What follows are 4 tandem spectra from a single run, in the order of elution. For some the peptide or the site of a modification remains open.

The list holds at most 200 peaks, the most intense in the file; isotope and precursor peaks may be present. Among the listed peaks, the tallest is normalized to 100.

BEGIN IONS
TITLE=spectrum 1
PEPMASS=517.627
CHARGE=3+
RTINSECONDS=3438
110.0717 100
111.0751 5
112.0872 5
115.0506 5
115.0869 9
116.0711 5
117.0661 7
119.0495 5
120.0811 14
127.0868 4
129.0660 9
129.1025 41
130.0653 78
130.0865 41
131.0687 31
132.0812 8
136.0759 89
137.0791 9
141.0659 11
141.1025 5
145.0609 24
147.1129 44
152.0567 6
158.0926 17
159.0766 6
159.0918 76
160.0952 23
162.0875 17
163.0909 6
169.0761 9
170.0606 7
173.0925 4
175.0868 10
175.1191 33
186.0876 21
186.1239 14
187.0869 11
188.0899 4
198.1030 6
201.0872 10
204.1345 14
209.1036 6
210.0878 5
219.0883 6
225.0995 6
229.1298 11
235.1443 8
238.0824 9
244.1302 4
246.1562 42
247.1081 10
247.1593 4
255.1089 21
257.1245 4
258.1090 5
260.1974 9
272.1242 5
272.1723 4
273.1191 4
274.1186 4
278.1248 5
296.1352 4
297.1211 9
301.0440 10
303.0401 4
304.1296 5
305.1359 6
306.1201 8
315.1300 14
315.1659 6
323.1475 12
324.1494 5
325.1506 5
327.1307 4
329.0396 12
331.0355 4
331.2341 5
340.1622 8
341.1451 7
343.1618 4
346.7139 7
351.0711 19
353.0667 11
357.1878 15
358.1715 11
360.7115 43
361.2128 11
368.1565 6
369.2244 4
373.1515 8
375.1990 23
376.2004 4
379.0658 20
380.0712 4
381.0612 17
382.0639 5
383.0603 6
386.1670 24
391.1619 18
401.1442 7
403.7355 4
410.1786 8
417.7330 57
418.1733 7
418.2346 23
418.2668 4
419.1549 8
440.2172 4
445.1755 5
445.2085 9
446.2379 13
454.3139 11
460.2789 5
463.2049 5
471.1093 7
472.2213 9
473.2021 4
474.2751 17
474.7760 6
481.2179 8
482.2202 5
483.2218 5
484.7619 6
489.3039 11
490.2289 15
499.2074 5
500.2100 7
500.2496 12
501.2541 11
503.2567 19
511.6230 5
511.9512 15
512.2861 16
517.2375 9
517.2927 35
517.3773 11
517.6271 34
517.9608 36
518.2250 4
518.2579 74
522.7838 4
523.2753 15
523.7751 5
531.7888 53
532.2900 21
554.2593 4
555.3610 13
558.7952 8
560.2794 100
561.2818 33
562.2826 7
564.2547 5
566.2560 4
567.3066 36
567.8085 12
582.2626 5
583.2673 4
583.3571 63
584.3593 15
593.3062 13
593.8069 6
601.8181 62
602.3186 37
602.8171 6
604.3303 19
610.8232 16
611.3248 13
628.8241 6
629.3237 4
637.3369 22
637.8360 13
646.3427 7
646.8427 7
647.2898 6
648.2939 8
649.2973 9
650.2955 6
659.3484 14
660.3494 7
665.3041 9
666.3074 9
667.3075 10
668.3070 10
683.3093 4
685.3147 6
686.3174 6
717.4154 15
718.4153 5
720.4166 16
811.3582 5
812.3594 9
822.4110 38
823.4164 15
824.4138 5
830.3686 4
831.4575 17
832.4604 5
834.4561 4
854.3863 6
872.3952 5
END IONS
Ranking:
* R(me)LLGEHNLDASAIK: 75%
* RLLGE(me)HNLDASAIK: 10%
Localization is not certain.
Fragment annotation (best match): imm H at 110.0717, b5 at 583.3571, b11-H2O++ at 601.8181, b7++ at 417.7330, b9++ at 531.7888, y1 at 147.1129, b6++ at 360.7115, y1-H2O at 129.1025, y1-NH3 at 130.0865, b11-H2O++ isotope at 602.3186, b10++ at 567.3066, p+++ isotope at 517.9608, p+++ at 517.6271, b7++ isotope at 418.2346, b12-H2O++ at 637.3369, b9++ isotope at 532.2900, y6 at 604.3303, y8 at 831.4575, b8++ at 474.2751, b11++ at 610.8232, b6 at 720.4166, p-NH3+++ isotope at 512.2861, p-NH3+++ at 511.9512, b5 isotope at 584.3593, y7 at 717.4154, b9-NH3++ at 523.2753, b12-H2O++ isotope at 637.8360, b11++ isotope at 611.3248, a5 at 555.3610, b10++ isotope at 567.8085, b6++ isotope at 361.2128, b4 at 454.3139, y5 at 489.3039, y2 at 260.1974, b10-NH3++ at 558.7952, b12++ at 646.3427, b12++ isotope at 646.8427, b8++ isotope at 474.7760, b11-H2O++ 2nd isotope at 602.8171, y9++ at 484.7619, imm H isotope at 111.0751, y3 at 331.2341, b9-NH3++ isotope at 523.7751, y7 isotope at 718.4153, y8 isotope at 832.4604, p-H2O+++ at 511.6230, int. NLD at 343.1618, b7 at 834.4561, b9-H2O++ at 522.7838, y4 at 418.2668

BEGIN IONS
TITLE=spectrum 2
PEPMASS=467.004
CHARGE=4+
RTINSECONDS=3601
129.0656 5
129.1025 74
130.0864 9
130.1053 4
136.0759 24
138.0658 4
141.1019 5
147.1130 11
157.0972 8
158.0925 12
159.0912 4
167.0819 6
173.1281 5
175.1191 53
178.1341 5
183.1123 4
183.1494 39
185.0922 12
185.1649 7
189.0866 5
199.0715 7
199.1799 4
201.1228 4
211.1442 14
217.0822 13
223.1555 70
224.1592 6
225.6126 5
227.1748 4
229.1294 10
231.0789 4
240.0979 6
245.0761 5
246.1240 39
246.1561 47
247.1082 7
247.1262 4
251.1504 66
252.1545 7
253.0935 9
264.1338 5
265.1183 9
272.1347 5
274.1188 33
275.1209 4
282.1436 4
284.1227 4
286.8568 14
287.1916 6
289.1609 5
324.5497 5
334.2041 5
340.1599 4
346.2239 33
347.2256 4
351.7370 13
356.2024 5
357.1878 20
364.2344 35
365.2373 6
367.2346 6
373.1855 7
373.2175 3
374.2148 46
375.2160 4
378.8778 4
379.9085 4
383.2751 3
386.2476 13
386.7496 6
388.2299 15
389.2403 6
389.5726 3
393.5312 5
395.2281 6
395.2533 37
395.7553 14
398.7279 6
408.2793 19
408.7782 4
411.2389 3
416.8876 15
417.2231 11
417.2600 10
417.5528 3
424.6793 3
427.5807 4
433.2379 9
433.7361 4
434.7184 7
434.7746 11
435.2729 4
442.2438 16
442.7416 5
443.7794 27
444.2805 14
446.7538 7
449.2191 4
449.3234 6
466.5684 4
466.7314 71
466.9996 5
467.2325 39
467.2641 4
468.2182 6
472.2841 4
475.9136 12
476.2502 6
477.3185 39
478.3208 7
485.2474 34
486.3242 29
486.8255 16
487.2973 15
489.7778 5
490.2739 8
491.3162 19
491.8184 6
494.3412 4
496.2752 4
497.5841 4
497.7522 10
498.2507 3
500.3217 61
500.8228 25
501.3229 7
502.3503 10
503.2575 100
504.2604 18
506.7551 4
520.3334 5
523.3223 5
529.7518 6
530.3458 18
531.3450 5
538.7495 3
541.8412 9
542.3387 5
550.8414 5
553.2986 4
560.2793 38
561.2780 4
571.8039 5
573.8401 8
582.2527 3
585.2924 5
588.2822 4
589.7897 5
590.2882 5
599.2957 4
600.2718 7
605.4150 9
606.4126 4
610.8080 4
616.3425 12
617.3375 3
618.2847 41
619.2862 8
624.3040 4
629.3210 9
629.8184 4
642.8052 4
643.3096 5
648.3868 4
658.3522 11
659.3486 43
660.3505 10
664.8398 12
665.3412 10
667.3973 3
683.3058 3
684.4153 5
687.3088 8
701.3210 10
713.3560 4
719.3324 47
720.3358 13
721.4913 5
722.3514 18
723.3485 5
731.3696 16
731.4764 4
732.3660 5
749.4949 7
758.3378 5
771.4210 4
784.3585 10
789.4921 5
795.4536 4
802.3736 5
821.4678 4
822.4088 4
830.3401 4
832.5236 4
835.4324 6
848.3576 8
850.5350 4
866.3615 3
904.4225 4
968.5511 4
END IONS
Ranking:
* HILLKPSPIM(ox)TDQ(deam)QAR: 95%
Calculated monoisotopic mass: 1863.9877 Da
Bonds covered: 14 of 15
Fragment annotation: y4 at 503.2575, a2 at 223.1555, b2 at 251.1504, b9++ at 500.3217, y1 at 175.1191, y6 at 719.3324, y2 at 246.1561, y3 at 374.2148, y5 at 618.2847, b4 at 477.3185, int. PI-CO at 183.1494, b7++ at 395.2533, b3 at 364.2344, y4-H2O at 485.2474, b3-H2O at 346.2239, b8++ at 443.7794, b9++ isotope at 500.8228, y3-NH3 at 357.1878, b9-H2O++ at 491.3162, y4 isotope at 504.2604, b8++ isotope at 444.2805, int. PI at 211.1442, b7++ isotope at 395.7553, y6 isotope at 720.3358, b6++ at 351.7370, int. TD at 217.0822, b7-H2O++ at 386.2476, y1-NH3 at 158.0925, int. PS at 185.0922, b8-H2O++ at 434.7746, y2-NH3 at 229.1294, y6-H2O at 701.3210, b5 at 605.4150, y7-H2O at 848.3576, y5 isotope at 619.2862, int. PS-CO at 157.0972, b10++ at 573.8401, b4 isotope at 478.3208, b2 isotope at 252.1545, int. TD-H2O at 199.0715, y5-H2O at 600.2718, b9++ 2nd isotope at 501.3229, b9-H2O++ isotope at 491.8184, y9-H2O++ at 529.7518, a4 at 449.3234, int. PSPI at 395.2281, a2 isotope at 224.1592, int. PS-H2O at 167.0819, b7-H2O++ isotope at 386.7496, b3 isotope at 365.2373, y7-CH4SO at 802.3736, int. DQ(deam) at 245.0761, int. TD-CO at 189.0866, int. PSP-H2O at 264.1338, b7 at 789.4921, y3-H2O at 356.2024, int. PSPIM(ox)T at 643.3096, y3 isotope at 375.2160, b3-H2O isotope at 347.2256, int. IL-CO at 199.1799, int. IL at 227.1748, b8-H2O++ isotope at 435.2729, int. PSP at 282.1436, b5 isotope at 606.4126, y7-H2O++ at 424.6793, y7 at 866.3615

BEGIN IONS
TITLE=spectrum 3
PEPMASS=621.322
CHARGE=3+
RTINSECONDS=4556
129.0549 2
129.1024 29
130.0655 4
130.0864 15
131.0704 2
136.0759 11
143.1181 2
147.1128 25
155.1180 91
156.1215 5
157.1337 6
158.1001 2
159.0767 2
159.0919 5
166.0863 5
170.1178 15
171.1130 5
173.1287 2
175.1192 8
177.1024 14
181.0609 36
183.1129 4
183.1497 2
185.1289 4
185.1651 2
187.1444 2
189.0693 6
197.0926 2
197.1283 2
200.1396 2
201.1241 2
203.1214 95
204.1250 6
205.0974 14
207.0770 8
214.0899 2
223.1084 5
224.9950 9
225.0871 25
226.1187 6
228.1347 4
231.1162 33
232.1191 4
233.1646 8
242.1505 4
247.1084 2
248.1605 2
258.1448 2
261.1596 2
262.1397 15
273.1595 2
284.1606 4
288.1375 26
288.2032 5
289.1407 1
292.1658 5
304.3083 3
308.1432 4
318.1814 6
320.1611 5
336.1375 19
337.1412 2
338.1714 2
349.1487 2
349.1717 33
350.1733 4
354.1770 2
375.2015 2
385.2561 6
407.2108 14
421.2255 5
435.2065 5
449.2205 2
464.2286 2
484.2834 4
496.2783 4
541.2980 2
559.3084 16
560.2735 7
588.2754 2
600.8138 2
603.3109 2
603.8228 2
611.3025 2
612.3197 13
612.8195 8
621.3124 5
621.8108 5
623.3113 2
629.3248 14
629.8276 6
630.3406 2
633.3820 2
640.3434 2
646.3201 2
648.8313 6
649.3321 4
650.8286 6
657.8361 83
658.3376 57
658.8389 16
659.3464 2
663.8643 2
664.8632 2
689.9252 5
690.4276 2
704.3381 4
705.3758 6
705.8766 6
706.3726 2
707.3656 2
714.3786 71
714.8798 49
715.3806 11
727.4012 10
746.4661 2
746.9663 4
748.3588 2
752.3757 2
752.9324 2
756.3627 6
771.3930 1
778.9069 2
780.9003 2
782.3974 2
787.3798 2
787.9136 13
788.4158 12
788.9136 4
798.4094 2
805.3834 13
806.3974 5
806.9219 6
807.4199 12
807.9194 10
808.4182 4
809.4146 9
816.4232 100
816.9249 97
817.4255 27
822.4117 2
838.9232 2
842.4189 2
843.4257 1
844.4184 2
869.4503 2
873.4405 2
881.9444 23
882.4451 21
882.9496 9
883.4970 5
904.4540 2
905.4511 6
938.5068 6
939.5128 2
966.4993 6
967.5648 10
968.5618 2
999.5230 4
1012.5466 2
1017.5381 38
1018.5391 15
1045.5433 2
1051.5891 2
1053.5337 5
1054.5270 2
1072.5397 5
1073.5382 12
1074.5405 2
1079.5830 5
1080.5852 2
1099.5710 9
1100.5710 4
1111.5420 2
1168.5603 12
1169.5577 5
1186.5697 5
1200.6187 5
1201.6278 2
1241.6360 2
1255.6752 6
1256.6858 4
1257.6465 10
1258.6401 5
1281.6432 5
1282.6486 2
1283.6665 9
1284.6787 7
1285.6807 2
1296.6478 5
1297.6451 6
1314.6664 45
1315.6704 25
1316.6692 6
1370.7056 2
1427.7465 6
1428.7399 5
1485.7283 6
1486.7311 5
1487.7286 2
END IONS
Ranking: unassigned

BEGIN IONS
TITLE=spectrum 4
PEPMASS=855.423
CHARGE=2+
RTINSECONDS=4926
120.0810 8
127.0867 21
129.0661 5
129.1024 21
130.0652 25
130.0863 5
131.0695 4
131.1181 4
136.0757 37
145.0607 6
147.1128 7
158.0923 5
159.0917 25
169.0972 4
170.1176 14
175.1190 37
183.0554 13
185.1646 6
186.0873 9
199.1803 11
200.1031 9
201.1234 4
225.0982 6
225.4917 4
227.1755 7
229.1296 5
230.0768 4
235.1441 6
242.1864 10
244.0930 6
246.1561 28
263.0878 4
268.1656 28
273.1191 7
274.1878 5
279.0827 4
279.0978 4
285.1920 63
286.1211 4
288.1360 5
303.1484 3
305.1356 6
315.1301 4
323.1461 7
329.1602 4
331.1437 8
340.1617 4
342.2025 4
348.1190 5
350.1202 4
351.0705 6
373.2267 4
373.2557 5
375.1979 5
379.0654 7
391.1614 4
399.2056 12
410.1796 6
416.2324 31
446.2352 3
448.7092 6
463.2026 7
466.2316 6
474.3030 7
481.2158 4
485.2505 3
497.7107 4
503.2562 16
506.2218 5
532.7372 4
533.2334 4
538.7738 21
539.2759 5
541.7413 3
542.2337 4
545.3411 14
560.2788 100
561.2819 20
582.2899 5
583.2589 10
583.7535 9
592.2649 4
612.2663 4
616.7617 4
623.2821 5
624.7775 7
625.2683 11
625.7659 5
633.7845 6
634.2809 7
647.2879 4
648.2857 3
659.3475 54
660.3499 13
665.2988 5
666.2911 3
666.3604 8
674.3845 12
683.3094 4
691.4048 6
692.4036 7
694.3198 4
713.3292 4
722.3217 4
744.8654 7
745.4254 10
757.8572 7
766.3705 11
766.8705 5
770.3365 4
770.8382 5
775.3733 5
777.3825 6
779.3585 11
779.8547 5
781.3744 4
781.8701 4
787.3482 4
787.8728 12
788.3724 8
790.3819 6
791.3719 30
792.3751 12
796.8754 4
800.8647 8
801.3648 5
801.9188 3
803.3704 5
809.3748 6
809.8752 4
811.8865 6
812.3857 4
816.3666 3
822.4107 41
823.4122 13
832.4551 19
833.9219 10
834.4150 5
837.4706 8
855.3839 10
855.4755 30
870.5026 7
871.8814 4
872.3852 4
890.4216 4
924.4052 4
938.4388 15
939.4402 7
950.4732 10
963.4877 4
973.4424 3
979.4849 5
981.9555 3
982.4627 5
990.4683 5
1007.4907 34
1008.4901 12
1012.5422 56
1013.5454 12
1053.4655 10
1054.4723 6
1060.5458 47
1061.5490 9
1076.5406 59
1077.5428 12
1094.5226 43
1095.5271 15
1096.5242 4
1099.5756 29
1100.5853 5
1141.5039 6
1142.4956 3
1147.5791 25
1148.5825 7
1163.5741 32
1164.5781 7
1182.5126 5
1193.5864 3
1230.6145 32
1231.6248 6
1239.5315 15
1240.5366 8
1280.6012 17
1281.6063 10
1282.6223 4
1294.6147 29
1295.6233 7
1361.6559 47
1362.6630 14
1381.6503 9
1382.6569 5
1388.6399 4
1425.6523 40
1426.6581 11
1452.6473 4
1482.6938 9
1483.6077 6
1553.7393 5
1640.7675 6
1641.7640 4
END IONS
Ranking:
* LK(carb)MMSPM(ox)SAEATVVR: 75%
* (carb)-LKMMSPM(ox)SAEATVVR: 15%
Localization is not certain.
Fragment annotation (best match): b2 at 285.1920, y10 at 1076.5406, y10-CH4SO at 1012.5422, y13-CH4SO at 1361.6559, y13 at 1425.6523, y1 at 175.1190, y12-CH4SO at 1230.6145, y11 at 1163.5741, b3 at 416.2324, y12 at 1294.6147, y11-CH4SO at 1099.5756, b2-NH3 at 268.1656, y10++ at 538.7738, y8 at 832.4551, y5 at 545.3411, y13-CH4SO isotope at 1362.6630, y6 at 674.3845, y10 isotope at 1077.5428, b3-NH3 at 399.2056, y10-CH4SO isotope at 1013.5454, y13 isotope at 1426.6581, b10++ at 583.2589, y7 at 745.4254, y4 at 474.3030, y12 isotope at 1295.6233, y11 isotope at 1164.5781, y12-CH4SO isotope at 1231.6248, y11-CH4SO isotope at 1100.5853, y3 at 373.2557, y2 at 274.1878, y1-NH3 at 158.0923, y10++ isotope at 539.2759, y9 at 979.4849, y11++ at 582.2899, y13++ at 713.3292, int. MMS at 350.1202

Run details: The digesting enzyme was trypsin. Instrument: Q Exactive HF, HCD.